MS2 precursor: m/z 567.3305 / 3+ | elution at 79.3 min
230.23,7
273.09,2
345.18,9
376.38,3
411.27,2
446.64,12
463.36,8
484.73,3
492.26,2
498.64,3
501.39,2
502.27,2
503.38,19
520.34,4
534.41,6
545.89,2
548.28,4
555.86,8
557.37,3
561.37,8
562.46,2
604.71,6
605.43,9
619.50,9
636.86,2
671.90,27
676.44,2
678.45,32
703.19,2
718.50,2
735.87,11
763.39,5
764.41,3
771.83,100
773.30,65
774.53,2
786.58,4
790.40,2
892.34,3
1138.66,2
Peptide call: unidentified
Neutral mass: 1698.970 Da

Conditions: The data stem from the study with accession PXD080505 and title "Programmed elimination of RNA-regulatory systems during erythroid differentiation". Organisms in this study: Homo sapiens and Mus musculus. Experimental condition: material: sorted blood reticulocytes; method: TMT multiplexed, SPS-MS3 with FAIMS; fraction: BPRP fraction 06. Peptides were produced with trypsin as the protease. Fragmentation used: CID. Fragments were measured at unit resolution, so match them within 0.5 m/z.